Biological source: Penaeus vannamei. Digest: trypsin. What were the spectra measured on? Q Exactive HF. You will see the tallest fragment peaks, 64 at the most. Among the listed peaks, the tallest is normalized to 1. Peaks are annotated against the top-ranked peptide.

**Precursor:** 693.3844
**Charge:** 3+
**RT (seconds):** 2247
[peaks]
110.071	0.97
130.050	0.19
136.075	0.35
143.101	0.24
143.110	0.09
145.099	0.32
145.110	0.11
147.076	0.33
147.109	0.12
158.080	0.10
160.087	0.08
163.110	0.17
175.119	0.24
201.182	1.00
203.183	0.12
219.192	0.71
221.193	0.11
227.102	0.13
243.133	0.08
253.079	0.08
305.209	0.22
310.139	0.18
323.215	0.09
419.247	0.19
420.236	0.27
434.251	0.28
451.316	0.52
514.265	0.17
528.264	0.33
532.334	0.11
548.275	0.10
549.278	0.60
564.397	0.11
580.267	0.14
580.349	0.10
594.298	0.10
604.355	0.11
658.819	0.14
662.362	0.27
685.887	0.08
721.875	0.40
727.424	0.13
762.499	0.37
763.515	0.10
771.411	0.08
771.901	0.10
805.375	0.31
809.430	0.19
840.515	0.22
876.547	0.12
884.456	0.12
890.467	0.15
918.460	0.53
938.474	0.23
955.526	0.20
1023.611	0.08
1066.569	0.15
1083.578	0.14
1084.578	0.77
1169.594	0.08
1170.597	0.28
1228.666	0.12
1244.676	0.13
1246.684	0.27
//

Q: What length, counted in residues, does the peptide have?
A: It contains 13 residues.

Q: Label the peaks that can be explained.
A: y1+ = 451.316 | y2+ = 564.397 | y4+ = 762.499 | y5+ = 876.547 | y6+ = 1023.611 | b1+ = 420.236 | b2+ = 580.267 | b5+ = 805.375 | b6+ = 918.460 | b7++ = 528.264 | b9++ = 658.819 | a6+ = 890.467 | immonium H = 110.071 | tag ion = 305.209

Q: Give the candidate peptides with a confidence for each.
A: (itraq8)-DC(cam)PAGLHFNPTLK(itraq8)
Confidence: secure, 99%
Other candidates: none in contention

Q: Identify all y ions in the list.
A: y1, y2, y4, y5 and y6.

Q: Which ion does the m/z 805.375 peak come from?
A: m/z 805.375 is b5+: the first 5 residues (DCPAG), charge 1+.

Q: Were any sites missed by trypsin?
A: None.